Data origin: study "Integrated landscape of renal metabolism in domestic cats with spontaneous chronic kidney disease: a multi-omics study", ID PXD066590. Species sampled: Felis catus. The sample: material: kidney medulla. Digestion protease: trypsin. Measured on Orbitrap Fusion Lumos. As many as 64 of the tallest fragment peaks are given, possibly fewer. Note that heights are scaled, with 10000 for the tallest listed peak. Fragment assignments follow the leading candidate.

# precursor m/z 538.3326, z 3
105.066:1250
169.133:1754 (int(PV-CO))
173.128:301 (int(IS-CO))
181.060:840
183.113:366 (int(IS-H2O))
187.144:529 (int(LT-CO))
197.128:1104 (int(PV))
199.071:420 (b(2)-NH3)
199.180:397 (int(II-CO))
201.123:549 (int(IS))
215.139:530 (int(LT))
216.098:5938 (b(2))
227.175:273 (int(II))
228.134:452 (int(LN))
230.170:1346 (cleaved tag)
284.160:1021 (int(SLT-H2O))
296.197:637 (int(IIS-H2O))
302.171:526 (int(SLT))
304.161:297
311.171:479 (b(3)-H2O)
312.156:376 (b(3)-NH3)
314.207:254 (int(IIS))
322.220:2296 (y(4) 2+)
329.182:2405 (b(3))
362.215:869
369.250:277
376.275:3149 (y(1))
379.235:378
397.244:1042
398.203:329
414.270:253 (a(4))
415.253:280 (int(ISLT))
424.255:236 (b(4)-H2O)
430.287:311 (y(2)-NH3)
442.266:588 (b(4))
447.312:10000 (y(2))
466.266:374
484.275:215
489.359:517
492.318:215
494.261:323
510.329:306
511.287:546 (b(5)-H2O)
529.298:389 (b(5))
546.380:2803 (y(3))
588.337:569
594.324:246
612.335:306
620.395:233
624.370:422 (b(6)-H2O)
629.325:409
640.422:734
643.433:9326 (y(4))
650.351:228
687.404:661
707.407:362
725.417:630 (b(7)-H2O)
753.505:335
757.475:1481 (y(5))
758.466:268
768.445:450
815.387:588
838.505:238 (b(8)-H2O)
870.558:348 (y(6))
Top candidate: SQIISLTLNPVAK(tmt) [99%]
Theoretical neutral mass: 1611.9762 Da
Mass error: -0.2 ppm
Explained intensity: 81%
Bond coverage: 10 of 12
Precursor neutral mass: 1611.976 Da
Order not fixed by the main ion series: S1-Q2, L6-T7